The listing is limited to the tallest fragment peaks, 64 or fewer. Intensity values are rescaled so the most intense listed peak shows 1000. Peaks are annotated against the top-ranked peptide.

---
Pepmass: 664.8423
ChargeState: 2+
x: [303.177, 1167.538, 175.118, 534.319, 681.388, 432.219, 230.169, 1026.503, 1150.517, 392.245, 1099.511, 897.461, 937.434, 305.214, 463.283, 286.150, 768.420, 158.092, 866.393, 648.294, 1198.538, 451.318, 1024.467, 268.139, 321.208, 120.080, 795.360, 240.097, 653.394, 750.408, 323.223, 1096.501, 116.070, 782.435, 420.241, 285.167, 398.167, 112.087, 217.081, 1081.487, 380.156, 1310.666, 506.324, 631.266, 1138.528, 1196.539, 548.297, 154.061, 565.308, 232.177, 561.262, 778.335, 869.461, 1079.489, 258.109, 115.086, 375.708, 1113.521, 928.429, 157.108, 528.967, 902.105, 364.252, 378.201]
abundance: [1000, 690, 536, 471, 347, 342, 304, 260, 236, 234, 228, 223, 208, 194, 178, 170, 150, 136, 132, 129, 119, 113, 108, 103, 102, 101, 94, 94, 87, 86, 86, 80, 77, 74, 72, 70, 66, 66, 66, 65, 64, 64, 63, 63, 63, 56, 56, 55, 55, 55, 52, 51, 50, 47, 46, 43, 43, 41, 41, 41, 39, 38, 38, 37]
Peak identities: 112.087 R-NH3 immonium | 120.080 F immonium | 157.108 y1-H2O | 158.092 y1-NH3 | 175.118 y1 | 217.081 int SE | 240.097 int EQ-H2O | 258.109 int EQ | 285.167 y2-H2O | 286.150 y2-NH3 | 303.177 y2 | 305.214 tag ion | 364.252 a1 | 392.245 b1 | 432.219 y3 | 463.283 b2 | 506.324 a3 | 534.319 b3 | 561.262 y4 | 631.266 y5-NH3 | 648.294 y5 | 653.394 a4 | 681.388 b4 | 750.408 b5-H2O | 768.420 b5 | 778.335 y6-NH3 | 795.360 y6 | 866.393 y7 | 869.461 a6 | 897.461 b6 | 937.434 y8 | 1026.503 b7
Top hit: (+304.21)-SAAFSEEQR - 0.99
Mods: a TMTpro tag on the N-terminus
Elemental formula: C50[13C]7H90N14[15N]2O20
Calculated mass: 1327.6693 Da
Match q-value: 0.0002
From protein: Peroxisome assembly protein 26 (Pex26, Q8BGI5)
Residues: 180-188
Measured neutral mass: 1327.670 Da

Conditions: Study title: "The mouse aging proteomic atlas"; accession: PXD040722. The material is from Mus musculus. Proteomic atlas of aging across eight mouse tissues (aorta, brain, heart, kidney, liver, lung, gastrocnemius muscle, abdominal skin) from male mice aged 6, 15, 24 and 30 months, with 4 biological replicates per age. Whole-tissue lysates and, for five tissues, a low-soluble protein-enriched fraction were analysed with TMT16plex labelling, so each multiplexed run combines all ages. Sample conditions: strain: C57BL/6J; genotype: wild type; mixed in run: ages 6, 15, 24 and 30 months. The proteins had been digested by trypsin. Mass spectrometer: Orbitrap Fusion Lumos.